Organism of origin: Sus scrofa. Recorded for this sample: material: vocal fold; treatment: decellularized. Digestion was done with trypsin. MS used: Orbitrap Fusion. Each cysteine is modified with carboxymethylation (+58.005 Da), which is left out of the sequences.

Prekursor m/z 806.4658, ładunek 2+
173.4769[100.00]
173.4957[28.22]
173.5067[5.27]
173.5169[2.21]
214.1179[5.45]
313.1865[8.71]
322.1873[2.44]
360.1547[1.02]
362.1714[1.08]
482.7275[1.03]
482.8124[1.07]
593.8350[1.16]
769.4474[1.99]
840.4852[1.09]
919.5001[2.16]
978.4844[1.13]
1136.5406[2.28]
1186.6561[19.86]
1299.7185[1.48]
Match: VNVIPAVAQAIVDFR
Confidence in the match: 90%
PTMs: none | Elemental formula: C74H122N20O20 | Calculated mass: 1610.9144 Da | Mass error: +1.6 ppm | Matched intensity: 22%
Peak assignments: 214.1179 -> b2, 313.1865 -> b3, 322.1873 -> y2, 362.1714 -> int(VDF), 593.8350 -> y11^2, 919.5001 -> y8, 1186.6561 -> y11